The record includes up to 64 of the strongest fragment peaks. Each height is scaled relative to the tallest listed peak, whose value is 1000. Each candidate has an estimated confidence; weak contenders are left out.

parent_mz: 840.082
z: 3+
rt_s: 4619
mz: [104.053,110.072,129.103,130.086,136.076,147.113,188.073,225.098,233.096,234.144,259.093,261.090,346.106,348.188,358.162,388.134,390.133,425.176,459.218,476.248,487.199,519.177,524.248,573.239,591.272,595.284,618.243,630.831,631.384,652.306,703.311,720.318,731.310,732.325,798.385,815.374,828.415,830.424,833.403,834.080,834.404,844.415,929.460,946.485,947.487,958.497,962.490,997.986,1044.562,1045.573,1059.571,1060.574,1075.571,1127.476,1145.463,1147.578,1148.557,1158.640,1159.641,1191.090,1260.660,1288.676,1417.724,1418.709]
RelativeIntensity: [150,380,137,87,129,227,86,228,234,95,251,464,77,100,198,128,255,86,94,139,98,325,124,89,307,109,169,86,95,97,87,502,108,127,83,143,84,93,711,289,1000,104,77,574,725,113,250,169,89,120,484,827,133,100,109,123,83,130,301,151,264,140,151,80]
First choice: HSAEVAGYQDSIGQLESDLRNTK
Conf.: very strong, 99%
Modified residues: none | Theoretical neutral mass: 2517.2096 Da | Bonds covered: 13 of 22 | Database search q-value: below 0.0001 | From protein: Alpha-internexin (Ina, P46660) | Position in protein: 347-369 | Species: Mus musculus | Order not fixed by the main ion series: A3-E4, Q9-S11, G13-Q14, E16-D18, L19-T22
Assigned peaks:
ion	m/z
precursor-NH3+++	834.40
Imm-H	110.07
precursor-H2O+++	834.08
y11+	1260.66
y8+	962.49
b2+	225.10
y1+	147.11
y18++	997.99
y22++	1191.09
b8+	815.37
y1-H2O+	129.10
y9+	1075.57
Imm-Y	136.08
b5+	524.25
y21++	1147.58
b11+	1145.46
b6+	595.28
b11-H2O+	1127.48
b7+	652.31
y5+	631.38
b11++	573.24
y1-NH3+	130.09
b4+	425.18
y11++	630.83

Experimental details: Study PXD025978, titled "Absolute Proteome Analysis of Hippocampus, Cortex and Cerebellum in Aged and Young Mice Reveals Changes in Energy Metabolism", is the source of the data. The sample was sourced from Mus musculus. Sample details: strain: C57BL/10J; extract: SDS lysate, MED FASP LysC and trypsin digest. The enzyme used for digestion was trypsin. The mass spectrometer used was Q Exactive HF, with HCD as the fragmentation method.